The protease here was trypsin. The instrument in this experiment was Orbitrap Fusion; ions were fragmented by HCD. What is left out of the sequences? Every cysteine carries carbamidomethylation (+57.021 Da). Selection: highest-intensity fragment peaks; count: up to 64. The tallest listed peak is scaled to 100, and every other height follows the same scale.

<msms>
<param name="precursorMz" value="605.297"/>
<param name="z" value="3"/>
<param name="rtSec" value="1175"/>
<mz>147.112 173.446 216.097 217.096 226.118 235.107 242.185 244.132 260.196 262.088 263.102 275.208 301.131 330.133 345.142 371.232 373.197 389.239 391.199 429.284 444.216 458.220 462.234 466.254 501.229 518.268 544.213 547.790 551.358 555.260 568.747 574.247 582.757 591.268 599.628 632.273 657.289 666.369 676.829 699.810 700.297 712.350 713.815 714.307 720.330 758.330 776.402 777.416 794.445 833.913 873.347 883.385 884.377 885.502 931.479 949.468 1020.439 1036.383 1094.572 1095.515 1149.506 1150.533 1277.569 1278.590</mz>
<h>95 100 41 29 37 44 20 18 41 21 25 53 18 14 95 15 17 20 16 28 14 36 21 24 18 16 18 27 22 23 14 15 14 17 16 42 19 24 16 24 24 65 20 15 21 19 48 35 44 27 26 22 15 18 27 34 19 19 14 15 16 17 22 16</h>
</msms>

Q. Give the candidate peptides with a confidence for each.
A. FDKAEEYHQDYLKK (very strong)

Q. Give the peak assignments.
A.
  147.112 y1
  712.350 y11 2+
  275.208 y2
  776.402 y12 2+
  794.445 y6
  235.107 a2
  632.273 b10 2+
  777.416 y6-NH3
  833.913 y13 2+
  547.790 y8 2+
  263.102 b2
  466.254 y7 2+
  666.369 y5
  883.385 b7
  551.358 y4
  462.234 b4
  720.330 b6
  242.185 internal LK
  1020.439 b8
  544.213 internal YHQD
  244.132 internal DK
  301.131 internal YH
  591.268 b5
  599.628 p-NH3 3+
  676.829 y10 2+
  391.199 b3
  574.247 b5-NH3
  330.133 internal AEE
  444.216 b4-H2O
  1094.572 y8

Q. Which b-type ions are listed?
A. b2, b3, b4, b5, b6, b7, b8 and b10.